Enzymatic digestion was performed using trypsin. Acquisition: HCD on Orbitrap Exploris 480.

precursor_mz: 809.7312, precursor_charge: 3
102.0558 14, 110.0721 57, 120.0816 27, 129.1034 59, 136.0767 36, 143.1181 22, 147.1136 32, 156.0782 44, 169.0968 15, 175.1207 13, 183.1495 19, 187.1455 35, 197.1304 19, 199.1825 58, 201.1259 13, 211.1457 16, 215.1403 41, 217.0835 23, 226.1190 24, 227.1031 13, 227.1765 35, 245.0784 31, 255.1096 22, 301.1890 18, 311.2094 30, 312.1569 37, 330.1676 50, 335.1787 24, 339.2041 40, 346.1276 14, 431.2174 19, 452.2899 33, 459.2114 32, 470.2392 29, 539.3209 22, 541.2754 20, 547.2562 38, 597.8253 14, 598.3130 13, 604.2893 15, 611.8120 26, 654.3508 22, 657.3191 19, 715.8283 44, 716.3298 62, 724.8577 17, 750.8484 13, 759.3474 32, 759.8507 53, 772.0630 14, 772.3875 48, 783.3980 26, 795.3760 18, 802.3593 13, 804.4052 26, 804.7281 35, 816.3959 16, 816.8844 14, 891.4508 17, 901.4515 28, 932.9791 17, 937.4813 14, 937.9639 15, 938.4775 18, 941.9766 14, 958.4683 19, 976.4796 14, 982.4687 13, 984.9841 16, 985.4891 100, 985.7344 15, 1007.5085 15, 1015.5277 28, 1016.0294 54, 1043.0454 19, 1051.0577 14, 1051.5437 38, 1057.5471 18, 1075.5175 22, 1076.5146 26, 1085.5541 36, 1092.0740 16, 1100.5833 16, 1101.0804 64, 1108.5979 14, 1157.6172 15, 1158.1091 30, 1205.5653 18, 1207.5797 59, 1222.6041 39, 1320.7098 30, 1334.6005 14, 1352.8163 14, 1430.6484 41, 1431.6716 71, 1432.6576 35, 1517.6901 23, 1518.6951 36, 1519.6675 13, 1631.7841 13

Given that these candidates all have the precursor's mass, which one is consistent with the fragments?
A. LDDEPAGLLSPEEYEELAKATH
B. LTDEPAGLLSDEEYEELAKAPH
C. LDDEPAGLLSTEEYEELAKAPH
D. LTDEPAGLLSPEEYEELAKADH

D, LTDEPAGLLSPEEYEELAKADH. Totals of matched b and y ions: 1 for A, 10 for B, 2 for C and 14 for D.

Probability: 0.99
Identified fragments: 716.3298 = y12++ iso1; 110.0721 = immonium H; 759.8507 = y13++ iso1; 330.1676 = b3; 156.0782 = y1; 715.8283 = y12++; 215.1403 = b2; 1430.6484 = y12; 339.2041 = internal PAGL; 312.1569 = b3-H2O; 136.0767 = immonium Y; 1518.6951 = y13 iso1; 187.1455 = a2; 452.2899 = internal PAGLL; 759.3474 = y13++; 459.2114 = b4; 470.2392 = y4; 1076.5146 = y9 iso1; 783.3980 = y7; 226.1190 = internal PAG; 1517.6901 = y13; 539.3209 = internal PAGLLS; 654.3508 = y6; 1075.5175 = y9; 541.2754 = y5; 197.1304 = b2-H2O; 431.2174 = a4; 984.9841 = y18++; 346.1276 = internal TDE; 976.4796 = y18-NH3++; 102.0558 = immonium E
Likely co-fragmented peptide: DRPWVGVQFHPESVFTPDGMK, charge 3, m/z 810.40; its peaks: 147.1136 = y1; 335.1787 = y3; 547.2562 = y5; 795.3760 = y7; 1085.5541 = b9; 1207.5797 = y11